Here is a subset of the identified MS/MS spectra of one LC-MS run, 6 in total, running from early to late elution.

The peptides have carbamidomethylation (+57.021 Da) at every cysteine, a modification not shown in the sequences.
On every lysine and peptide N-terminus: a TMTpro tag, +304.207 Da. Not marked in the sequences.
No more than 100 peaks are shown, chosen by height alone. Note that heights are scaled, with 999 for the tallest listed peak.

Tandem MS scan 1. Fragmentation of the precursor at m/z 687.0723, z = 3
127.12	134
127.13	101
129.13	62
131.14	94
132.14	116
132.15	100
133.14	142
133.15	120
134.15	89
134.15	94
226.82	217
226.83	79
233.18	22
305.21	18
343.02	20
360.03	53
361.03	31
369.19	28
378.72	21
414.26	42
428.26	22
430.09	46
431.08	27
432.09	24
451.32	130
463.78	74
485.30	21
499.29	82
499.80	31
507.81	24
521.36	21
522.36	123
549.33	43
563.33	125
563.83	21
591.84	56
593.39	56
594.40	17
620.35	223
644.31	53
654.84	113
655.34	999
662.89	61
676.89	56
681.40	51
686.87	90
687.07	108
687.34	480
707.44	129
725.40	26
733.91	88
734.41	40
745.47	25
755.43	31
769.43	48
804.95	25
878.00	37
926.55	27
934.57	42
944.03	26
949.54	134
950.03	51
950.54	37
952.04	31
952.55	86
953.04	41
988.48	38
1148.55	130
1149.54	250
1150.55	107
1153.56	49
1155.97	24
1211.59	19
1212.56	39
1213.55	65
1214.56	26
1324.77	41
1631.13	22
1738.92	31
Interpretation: RAHSVAAQGGINAAK (secure)
Molecular formula: C76[13C]14H153N25[15N]4O25
Error: +0.3 ppm
Fragment assignments:
- 451.32: y1 +K
- 522.36: y2 +A
- 593.39: y3 +A
- 707.44: y4 +N
- 934.57: y7 +GGI
- 378.72: b4^2
- 428.26: b5^2 +V
- 926.55: b6 +A
- 463.78: b6^2
- 499.29: b7^2 +A
- 563.33: b8^2 +Q
- 591.84: b9^2 +G
- 620.35: b10^2 +G
- 676.89: b11^2 +I
- 733.91: b12^2 +N
- 769.43: b13^2 +A
- 804.95: b14^2 +A
- 755.43: y13-18^2
- 725.40: b12-17^2
- 681.40: prec-17^3
- 687.07: prec^3
- 305.21: tag ion
- 127.12: reporter ion
- 127.13: reporter ion
- 129.13: reporter ion
- 131.14: reporter ion
- 132.14: reporter ion
- 132.15: reporter ion
- 133.14: reporter ion
- 133.15: reporter ion
- 134.15: reporter ion
- 134.15: reporter ion
- 499.80: b7^2 isotope
- 563.83: b8^2 isotope
- 594.40: y3 isotope
- 734.41: b12^2 isotope

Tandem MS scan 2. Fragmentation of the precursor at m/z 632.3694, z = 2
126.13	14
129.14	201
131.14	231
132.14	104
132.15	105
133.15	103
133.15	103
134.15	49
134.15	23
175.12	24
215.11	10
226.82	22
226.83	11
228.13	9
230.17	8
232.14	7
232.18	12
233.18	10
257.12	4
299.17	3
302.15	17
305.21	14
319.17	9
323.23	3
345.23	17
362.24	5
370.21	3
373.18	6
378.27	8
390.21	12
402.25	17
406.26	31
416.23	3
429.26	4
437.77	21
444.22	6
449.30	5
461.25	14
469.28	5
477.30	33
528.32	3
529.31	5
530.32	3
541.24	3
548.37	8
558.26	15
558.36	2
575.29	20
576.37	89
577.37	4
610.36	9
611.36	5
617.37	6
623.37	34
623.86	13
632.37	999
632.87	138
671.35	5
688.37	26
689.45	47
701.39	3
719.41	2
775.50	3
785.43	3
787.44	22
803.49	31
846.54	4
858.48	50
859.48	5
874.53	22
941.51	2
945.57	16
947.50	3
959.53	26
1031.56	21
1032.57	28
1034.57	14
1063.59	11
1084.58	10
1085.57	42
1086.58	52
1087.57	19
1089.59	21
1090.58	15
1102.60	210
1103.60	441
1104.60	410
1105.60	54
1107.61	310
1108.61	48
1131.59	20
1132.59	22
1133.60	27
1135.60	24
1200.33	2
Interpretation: TAVINAASGR (secure)
Molecular formula: C47[13C]7H95N15[15N]2O17
Error: -2.0 ppm
Fragment assignments:
- 175.12: y1 +R
- 232.14: y2 +G
- 319.17: y3 +S
- 390.21: y4 +A
- 461.25: y5 +A
- 575.29: y6 +N
- 688.37: y7 +I
- 787.44: y8 +V
- 858.48: y9 +A
- 406.26: b1 +T
- 477.30: b2 +A
- 576.37: b3 +V
- 689.45: b4 +I
- 803.49: b5 +N
- 874.53: b6 +A
- 945.57: b7 +A
- 215.11: y2-17
- 302.15: y3-17
- 373.18: y4-17
- 444.22: y5-17
- 558.26: y6-17
- 671.35: y7-17
- 558.36: b3-18
- 378.27: a1
- 449.30: a2
- 548.37: a3
- 775.50: a5
- 846.54: a6
- 623.37: prec-18^2
- 623.86: prec-17^2
- 632.37: prec^2
- 257.12: int. NAA
- 299.17: int. INA
- 370.21: int. INAA
- 305.21: tag ion
- 126.13: reporter ion
- 129.14: reporter ion
- 131.14: reporter ion
- 132.14: reporter ion
- 132.15: reporter ion
- 133.15: reporter ion
- 133.15: reporter ion
- 134.15: reporter ion
- 134.15: reporter ion
- 577.37: b3 isotope
- 632.87: prec^2 isotope
- 859.48: y9 isotope

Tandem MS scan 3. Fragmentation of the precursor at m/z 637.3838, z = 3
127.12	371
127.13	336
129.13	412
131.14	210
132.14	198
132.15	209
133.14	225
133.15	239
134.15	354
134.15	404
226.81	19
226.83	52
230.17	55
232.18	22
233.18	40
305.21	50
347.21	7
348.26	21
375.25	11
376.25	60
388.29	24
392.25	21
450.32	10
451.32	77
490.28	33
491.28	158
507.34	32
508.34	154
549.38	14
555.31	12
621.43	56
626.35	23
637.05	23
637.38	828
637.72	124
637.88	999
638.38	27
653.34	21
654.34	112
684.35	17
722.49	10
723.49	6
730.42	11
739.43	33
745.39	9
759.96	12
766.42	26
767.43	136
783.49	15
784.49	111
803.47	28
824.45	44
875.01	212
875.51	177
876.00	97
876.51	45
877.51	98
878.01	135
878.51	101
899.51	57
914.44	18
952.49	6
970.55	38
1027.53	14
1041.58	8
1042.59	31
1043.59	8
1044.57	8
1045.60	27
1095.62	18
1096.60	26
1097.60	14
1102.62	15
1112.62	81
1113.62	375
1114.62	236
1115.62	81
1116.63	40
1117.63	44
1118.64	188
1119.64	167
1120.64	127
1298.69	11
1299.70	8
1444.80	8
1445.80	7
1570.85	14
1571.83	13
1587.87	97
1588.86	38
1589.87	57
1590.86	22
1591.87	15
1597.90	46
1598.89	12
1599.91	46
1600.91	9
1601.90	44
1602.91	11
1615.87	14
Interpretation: SYEETLKK (probable)
Molecular formula: C68[13C]21H147N13[15N]6O25
Error: -2.4 ppm
Fragment assignments:
- 451.32: y1 +K
- 549.38: y4^2 +TLK
- 759.96: y7^2 +YEE
- 392.25: b1 +S
- 555.31: b2 +Y
- 684.35: b3 +E
- 914.44: b5 +ET
- 1027.53: b6 +L
- 730.42: b7^2 +K
- 637.38: prec^3
- 305.21: tag ion
- 127.12: reporter ion
- 127.13: reporter ion
- 129.13: reporter ion
- 131.14: reporter ion
- 132.14: reporter ion
- 132.15: reporter ion
- 133.14: reporter ion
- 133.15: reporter ion
- 134.15: reporter ion
- 134.15: reporter ion
- 637.72: prec^3 isotope

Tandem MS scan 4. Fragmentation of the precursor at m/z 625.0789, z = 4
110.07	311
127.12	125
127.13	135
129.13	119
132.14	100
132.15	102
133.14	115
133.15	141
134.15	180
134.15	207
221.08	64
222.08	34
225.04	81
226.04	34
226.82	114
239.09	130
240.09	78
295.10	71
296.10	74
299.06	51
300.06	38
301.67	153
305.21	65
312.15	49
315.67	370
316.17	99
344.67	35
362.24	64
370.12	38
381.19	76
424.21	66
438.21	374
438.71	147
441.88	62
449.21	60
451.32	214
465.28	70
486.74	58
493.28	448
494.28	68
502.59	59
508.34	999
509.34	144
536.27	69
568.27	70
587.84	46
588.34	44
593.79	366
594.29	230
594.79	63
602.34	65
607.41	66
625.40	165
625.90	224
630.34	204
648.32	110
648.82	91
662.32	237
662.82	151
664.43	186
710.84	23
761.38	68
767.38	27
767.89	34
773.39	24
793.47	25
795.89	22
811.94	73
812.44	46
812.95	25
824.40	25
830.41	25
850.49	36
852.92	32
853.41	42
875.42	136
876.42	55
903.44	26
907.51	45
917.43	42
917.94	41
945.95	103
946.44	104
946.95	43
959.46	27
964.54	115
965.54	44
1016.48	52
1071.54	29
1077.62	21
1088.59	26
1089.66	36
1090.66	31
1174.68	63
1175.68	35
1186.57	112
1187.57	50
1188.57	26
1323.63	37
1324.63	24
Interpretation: GMHMNPVDHPLGGGEGVGK (secure)
Molecular formula: C95[13C]14H175N27[15N]4O31S2
Error: +0.1 ppm
Fragment assignments:
- 451.32: y1 +K
- 508.34: y2 +G
- 607.41: y3 +V
- 664.43: y4 +G
- 793.47: y5 +E
- 850.49: y6 +G
- 907.51: y7 +G
- 964.54: y8 +G
- 1077.62: y9 +L
- 1174.68: y10 +P
- 587.84: y10^2
- 811.94: y14^2
- 362.24: b1 +G
- 493.28: b2 +M
- 630.34: b3 +H
- 315.67: b3^2
- 761.38: b4 +M
- 381.19: b4^2
- 875.42: b5 +N
- 438.21: b5^2
- 486.74: b6^2 +P
- 1071.54: b7 +V
- 536.27: b7^2
- 1186.57: b8 +D
- 593.79: b8^2
- 1323.63: b9 +H
- 662.32: b9^2
- 441.88: b9^3
- 710.84: b10^2 +P
- 767.38: b11^2 +L
- 795.89: b12^2 +G
- 824.40: b13^2 +G
- 852.92: b14^2 +G
- 917.43: b15^2 +E
- 945.95: b16^2 +G
- 465.28: a2
- 602.34: a3
- 312.15: int. PVD
- 449.21: int. PVDH
- 110.07: imm H
- 305.21: tag ion
- 127.12: reporter ion
- 127.13: reporter ion
- 129.13: reporter ion
- 132.14: reporter ion
- 132.15: reporter ion
- 133.14: reporter ion
- 133.15: reporter ion
- 134.15: reporter ion
- 134.15: reporter ion
- 316.17: b3^2 isotope
- 438.71: b5^2 isotope
- 494.28: b2 isotope
- 509.34: y2 isotope
- 588.34: y10^2 isotope
- 594.29: b8^2 isotope
- 594.79: b8^2 2nd isotope
- 662.82: b9^2 isotope
- 767.89: b11^2 isotope
- 812.44: y14^2 isotope
- 812.95: y14^2 2nd isotope
- 853.41: b14^2 isotope
- 876.42: b5 isotope
- 917.94: b15^2 isotope
- 946.44: b16^2 isotope
- 946.95: b16^2 2nd isotope
- 965.54: y8 isotope
- 1175.68: y10 isotope
- 1187.57: b8 isotope
- 1188.57: b8 2nd isotope
- 1324.63: b9 isotope

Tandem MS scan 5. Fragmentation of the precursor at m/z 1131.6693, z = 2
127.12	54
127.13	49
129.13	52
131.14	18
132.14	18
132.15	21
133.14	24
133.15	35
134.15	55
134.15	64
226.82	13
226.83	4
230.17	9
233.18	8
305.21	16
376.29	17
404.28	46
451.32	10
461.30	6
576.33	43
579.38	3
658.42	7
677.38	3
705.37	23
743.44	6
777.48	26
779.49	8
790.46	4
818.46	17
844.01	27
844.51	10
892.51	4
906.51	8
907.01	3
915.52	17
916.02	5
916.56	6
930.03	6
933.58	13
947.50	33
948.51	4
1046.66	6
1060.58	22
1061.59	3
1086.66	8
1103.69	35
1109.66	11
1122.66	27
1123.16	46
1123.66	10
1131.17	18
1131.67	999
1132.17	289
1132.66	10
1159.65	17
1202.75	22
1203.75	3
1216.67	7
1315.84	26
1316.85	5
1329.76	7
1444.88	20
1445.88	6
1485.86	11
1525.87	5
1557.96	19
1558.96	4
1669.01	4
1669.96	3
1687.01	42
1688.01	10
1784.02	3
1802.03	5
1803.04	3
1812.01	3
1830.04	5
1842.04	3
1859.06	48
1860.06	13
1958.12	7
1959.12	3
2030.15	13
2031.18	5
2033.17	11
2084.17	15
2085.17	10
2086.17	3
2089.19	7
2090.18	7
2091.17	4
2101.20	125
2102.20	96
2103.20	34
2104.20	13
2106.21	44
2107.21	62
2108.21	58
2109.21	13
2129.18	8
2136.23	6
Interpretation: VGDEIEIVGIRPTQK (secure)
Molecular formula: C88[13C]14H174N22[15N]4O30
Error: +0.0 ppm
Fragment assignments:
- 451.32: y1 +K
- 579.38: y2 +Q
- 777.48: y4 +PT
- 933.58: y5 +R
- 1046.66: y6 +I
- 1103.69: y7 +G
- 1202.75: y8 +V
- 1315.84: y9 +I
- 658.42: y9^2
- 1444.88: y10 +E
- 1557.96: y11 +I
- 779.49: y11^2
- 1687.01: y12 +E
- 844.01: y12^2
- 1802.03: y13 +D
- 1859.06: y14 +G
- 930.03: y14^2
- 404.28: b1 +V
- 461.30: b2 +G
- 576.33: b3 +D
- 705.37: b4 +E
- 818.46: b5 +I
- 947.50: b6 +E
- 1060.58: b7 +I
- 1159.65: b8 +V
- 1216.67: b9 +G
- 1329.76: b10 +I
- 1485.86: b11 +R
- 743.44: b11^2
- 1812.01: b14 +PTQ
- 906.51: b14^2
- 916.56: y5-17
- 1086.66: y7-17
- 1784.02: y13-18
- 892.51: y13-18^2
- 1842.04: y14-17
- 376.29: a1
- 677.38: a4
- 790.46: a5
- 1122.66: prec-18^2
- 1123.16: prec-17^2
- 1131.67: prec^2
- 305.21: tag ion
- 127.12: reporter ion
- 127.13: reporter ion
- 129.13: reporter ion
- 131.14: reporter ion
- 132.14: reporter ion
- 132.15: reporter ion
- 133.14: reporter ion
- 133.15: reporter ion
- 134.15: reporter ion
- 134.15: reporter ion
- 844.51: y12^2 isotope
- 907.01: b14^2 isotope
- 948.51: b6 isotope
- 1061.59: b7 isotope
- 1123.66: prec-17^2 isotope
- 1132.17: prec^2 isotope
- 1132.66: prec^2 2nd isotope
- 1203.75: y8 isotope
- 1316.85: y9 isotope
- 1445.88: y10 isotope
- 1558.96: y11 isotope
- 1688.01: y12 isotope
- 1803.04: y13 isotope
- 1860.06: y14 isotope

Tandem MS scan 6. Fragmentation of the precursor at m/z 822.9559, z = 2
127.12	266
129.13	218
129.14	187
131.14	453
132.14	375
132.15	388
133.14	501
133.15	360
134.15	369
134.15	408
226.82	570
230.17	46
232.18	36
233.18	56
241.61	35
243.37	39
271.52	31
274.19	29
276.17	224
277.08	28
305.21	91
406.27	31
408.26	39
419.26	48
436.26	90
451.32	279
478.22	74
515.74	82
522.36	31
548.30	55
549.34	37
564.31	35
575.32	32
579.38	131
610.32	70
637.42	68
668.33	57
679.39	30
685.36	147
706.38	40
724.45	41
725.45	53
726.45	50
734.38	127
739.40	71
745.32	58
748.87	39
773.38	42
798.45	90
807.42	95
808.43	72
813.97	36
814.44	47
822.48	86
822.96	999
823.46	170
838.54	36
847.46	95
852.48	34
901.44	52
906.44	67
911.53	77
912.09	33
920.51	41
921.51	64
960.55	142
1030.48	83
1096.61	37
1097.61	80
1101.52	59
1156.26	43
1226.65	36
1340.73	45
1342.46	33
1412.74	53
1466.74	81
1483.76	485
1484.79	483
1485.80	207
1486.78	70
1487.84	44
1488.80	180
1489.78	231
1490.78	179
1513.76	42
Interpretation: NEWILPGNLER (secure)
Molecular formula: C68[13C]7H118N18[15N]2O21
Error: +1.0 ppm
Fragment assignments:
- 685.36: y6
- 798.45: y7 +L
- 911.53: y8 +I
- 1097.61: y9 +W
- 1226.65: y10 +E
- 419.26: b1 +N
- 548.30: b2 +E
- 734.38: b3 +W
- 847.46: b4 +I
- 960.55: b5 +L
- 668.33: y6-17
- 1096.61: b7-18
- 706.38: a3
- 814.44: prec-17^2
- 305.21: tag ion
- 127.12: reporter ion
- 129.13: reporter ion
- 129.14: reporter ion
- 131.14: reporter ion
- 132.14: reporter ion
- 132.15: reporter ion
- 133.14: reporter ion
- 133.15: reporter ion
- 134.15: reporter ion
- 134.15: reporter ion
Probable co-eluting peptide: MLEEISSVK (2+), giving y1 451.32, b2 549.34, y3 637.42, y4 724.45, b4 807.42, b5 920.51

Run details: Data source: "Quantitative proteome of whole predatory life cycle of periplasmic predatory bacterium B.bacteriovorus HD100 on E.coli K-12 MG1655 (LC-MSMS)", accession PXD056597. Organism of origin: Bdellovibrio bacteriovorus HD100. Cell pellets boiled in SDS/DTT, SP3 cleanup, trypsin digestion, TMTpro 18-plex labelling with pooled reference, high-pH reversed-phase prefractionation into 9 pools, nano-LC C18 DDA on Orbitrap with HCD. Sample conditions: strain: HD100 and K-12 MG1655; material: cell pellet; genotype: wild type; medium: Ca/HEPES buffer. Digested with trypsin. Recorded on Orbitrap Fusion Lumos.